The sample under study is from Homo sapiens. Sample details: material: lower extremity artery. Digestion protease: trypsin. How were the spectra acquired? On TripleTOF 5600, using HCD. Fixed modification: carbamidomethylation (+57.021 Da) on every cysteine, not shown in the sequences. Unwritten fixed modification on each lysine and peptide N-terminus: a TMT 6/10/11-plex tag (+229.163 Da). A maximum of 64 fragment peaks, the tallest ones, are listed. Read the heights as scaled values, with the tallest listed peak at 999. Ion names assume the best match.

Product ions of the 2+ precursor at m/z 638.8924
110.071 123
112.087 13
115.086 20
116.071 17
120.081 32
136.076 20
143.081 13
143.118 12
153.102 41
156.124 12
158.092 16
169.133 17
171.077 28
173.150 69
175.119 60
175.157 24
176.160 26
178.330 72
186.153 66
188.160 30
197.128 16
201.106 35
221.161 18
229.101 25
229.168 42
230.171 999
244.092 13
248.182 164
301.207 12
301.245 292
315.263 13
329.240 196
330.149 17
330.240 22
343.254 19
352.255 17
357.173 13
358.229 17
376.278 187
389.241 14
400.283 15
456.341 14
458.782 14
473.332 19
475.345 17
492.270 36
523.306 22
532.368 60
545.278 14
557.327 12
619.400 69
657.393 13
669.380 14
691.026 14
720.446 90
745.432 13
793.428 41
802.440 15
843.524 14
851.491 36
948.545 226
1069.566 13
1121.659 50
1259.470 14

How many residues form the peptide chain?
Its length is 8 residues.

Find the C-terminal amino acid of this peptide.
Lysine, symbol K.

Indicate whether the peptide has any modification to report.
No modification to report.

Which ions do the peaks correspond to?
376.278	y1 +K
475.345	y2 +V
532.368	y3 +G
619.400	y4 +S
720.446	y5 +T
851.491	y6 +M
948.545	y7 +P
329.240	b1 +V
802.440	b6
301.245	a1
330.149	int PMT
230.171	intact tag

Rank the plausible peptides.
#1 VPMTSGVK [99%]

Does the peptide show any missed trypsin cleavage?
No, none.

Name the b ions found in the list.
b1 and b6.

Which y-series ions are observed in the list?
y1, y2, y3, y4, y5, y6 and y7.